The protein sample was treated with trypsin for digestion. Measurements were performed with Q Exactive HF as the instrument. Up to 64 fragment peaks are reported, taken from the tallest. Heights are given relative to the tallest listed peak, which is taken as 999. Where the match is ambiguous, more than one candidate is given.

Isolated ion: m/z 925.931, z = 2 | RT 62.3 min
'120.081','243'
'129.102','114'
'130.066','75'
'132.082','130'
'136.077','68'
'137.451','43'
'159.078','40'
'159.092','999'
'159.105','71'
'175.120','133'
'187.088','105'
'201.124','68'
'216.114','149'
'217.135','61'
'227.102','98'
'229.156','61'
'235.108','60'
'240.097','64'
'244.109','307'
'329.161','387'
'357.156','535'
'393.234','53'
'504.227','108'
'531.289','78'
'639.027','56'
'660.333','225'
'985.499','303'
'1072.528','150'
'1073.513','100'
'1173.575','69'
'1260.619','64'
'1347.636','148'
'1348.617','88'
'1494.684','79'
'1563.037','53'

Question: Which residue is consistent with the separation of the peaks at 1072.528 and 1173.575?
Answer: The gap is 101.047, which matches threonine (T), residue mass 101.048.

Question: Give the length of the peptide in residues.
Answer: Its length is 16 residues.

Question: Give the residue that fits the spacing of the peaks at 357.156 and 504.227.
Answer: Measured gap 147.071 versus residue mass 147.068: a match to phenylalanine (F).

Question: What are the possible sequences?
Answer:
- [+42.0106]-AGWFSSTSPLDEQVER [0.99]

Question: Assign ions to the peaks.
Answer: 175.120 (y(1)+), 531.289 (y(4)+), 660.333 (y(5)+), 985.499 (y(8)+), 1072.528 (y(9)+), 1173.575 (y(10)+), 1260.619 (y(11)+), 1347.636 (y(12)+), 357.156 (b(3)+), 504.227 (b(4)+), 329.161 (a(3)+), 216.114 (GW-CO internal), 235.108 (FS internal), 244.109 (GW internal), 120.081 (F immonium), 159.092 (W immonium)

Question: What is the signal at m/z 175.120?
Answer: The ion observed at m/z 175.120 is y(1)+. It represents the last residue (R), charge 1+.

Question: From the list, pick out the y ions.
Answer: y1, y4, y5, y8, y9, y10, y11 and y12.

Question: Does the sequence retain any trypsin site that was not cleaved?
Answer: The peptide contains none.